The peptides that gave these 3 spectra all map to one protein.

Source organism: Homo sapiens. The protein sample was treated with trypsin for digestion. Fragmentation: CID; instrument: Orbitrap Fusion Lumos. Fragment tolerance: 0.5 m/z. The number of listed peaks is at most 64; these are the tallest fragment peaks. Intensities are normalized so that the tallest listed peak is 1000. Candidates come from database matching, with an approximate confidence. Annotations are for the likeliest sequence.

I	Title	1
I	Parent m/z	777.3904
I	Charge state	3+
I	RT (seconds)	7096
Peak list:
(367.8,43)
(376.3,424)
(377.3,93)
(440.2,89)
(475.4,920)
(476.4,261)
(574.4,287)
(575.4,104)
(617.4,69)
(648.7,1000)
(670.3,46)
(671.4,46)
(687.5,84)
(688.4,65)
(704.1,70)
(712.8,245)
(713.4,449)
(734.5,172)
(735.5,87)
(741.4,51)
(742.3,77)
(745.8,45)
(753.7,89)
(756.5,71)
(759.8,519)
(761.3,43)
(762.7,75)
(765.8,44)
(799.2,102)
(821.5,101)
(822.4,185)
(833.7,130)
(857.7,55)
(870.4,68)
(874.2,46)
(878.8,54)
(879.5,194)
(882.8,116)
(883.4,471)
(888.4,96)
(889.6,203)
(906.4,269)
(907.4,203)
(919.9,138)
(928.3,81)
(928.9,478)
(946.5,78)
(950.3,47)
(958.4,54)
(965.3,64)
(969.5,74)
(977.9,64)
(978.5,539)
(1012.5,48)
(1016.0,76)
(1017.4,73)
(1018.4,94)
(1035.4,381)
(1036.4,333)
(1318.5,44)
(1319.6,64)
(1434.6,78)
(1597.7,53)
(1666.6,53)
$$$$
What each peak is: y1 +K(+229.16) (376.3); y2 +V (475.4); y3 +V (574.4); y4 +C(+57.02) (734.5); y4^2 (367.8); y6 +DY (1012.5); y9^2 +PSV (648.7); y10^2 +E (712.8); y12^2 +AF (822.4); y13^2 +A (857.7); y17^2 (1016.0); b7 (617.4); b8 +A (688.4); b10 +AF (906.4); b11 +E (1035.4); b14 +PSV (1318.5); b16^2 +DY (799.2); b19^2 +C(+57.02)VV (977.9); b8-H2O (670.3); b9-H2O (741.4); b9-NH3 (742.3); b10-H2O (888.4); b11-H2O (1017.4); b18-H2O^2 or b18-NH3^2 (919.9); b18^2 or y15-NH3^2 (928.3); y1 isotope (377.3); y2 isotope (476.4); y3 isotope (575.4); y4 isotope (735.5)
Ranked matches: {"NSVTGGTAAFEPSVDYC(+57.02)VVK(+229.16)": 0.99}

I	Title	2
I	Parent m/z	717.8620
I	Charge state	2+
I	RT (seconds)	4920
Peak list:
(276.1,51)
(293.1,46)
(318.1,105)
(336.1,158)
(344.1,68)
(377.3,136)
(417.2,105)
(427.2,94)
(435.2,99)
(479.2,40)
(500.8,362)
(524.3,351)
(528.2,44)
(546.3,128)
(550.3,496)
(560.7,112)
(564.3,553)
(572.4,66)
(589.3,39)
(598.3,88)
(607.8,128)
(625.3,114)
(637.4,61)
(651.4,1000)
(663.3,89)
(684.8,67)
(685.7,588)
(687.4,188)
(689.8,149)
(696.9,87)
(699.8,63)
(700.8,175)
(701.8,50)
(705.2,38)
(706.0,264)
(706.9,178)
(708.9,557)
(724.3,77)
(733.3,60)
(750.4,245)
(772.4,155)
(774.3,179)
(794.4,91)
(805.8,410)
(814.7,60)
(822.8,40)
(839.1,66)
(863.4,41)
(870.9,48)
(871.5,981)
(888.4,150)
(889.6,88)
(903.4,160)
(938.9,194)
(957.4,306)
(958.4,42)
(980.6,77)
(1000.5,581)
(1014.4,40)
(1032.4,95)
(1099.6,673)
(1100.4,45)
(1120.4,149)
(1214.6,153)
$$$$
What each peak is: y3 +DSD (336.1); y4 +V (435.2); y5 +E (564.3); y6 +V (663.3); y7 +S (750.4); y8 +I (863.4); b3 +(+229.16)-VNE (572.4); b5 +IS (772.4); b6 +V (871.5); b7 +E (1000.5); b8 +V (1099.6); b9 +D (1214.6); y3-H2O (318.1); y4-H2O (417.2); y5-H2O (546.3); precursor-H2O^2 (708.9); b8 isotope (1100.4)
Ranked matches: {"(+229.16)-VNEISVEVDSD": 0.99}

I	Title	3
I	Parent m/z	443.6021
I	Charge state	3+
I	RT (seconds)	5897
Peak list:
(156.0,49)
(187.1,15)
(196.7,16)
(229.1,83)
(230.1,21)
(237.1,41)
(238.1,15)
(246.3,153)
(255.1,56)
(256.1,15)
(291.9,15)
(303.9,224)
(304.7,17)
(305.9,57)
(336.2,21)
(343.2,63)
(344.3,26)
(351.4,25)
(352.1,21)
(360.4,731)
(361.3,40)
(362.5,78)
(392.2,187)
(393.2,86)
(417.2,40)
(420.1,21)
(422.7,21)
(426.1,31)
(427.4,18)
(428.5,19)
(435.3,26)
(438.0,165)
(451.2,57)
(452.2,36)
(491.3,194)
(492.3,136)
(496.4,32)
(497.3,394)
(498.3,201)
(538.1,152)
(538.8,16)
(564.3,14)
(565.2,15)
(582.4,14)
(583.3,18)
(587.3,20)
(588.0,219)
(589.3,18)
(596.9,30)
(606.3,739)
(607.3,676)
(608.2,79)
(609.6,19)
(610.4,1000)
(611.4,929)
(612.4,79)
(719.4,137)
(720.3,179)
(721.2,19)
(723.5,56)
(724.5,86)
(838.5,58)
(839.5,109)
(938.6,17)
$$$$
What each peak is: y1 +H (156.0); y2 +V (255.1); y3 +H (392.2); y4 +V (491.3); y4^2 (246.3); y5 +D (606.3); y5^2 (303.9); y6 +I (719.4); y6^2 (360.4); b1 +(+229.16)-L (343.2); b3 +PG (497.3); b4 +L (610.4); b5 +I (723.5); b6 +D (838.5); b8^2 +VH (538.1); b9^2 +V (587.3); y2-H2O (237.1); precursor-H2O^3 (438.0)
Ranked matches: {"(+229.16)-LPGLIDVHVH": 0.99}

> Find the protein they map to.
Multifunctional protein CAD (CAD, P27708).